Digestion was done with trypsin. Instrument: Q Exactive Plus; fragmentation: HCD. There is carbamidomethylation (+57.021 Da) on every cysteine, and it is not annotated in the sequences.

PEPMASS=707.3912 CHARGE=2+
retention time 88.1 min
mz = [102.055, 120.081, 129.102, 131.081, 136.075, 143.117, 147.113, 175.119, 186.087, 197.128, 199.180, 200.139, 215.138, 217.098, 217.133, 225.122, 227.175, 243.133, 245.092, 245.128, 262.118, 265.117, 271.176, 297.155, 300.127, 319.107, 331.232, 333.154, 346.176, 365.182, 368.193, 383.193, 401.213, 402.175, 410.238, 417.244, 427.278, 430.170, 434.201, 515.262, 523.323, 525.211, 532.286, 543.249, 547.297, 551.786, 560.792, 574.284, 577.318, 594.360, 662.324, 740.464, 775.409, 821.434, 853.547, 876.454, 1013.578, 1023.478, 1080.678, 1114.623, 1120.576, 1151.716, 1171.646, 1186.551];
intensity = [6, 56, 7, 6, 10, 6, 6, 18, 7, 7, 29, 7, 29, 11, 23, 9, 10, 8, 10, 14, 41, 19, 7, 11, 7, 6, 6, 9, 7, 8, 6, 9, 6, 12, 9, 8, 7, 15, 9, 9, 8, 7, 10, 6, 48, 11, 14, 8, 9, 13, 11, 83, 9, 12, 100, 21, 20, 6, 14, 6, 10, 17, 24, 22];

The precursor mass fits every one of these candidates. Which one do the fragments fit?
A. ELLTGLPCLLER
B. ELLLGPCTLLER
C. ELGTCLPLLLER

Candidate C: ELGTCLPLLLER. Ion matches (b and y): 4 for A, 4 for B and 9 for C.

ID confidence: secure, 99%
Fragment matches: 853.547 = y7+, 740.464 = y6+, 215.138 = a2+, 1171.646 = y10+, 1013.578 = y8+, 175.119 = y1+, 577.318 = y10-H2O++, 225.122 = b2-H2O+, 383.193 = b4-H2O+, 417.244 = y3+, 243.133 = b2+, 427.278 = y7++, 319.107 = int. GTC, 102.055 = a1+, 1114.623 = y9+
Looks chimeric with: FNAGGIPAQLLALK, 2+, precursor 706.92. Ions: 147.113 = y1+, 262.118 = b2+, 331.232 = y3+, 333.154 = b3+, 1080.678 = y11+, 1151.716 = y12+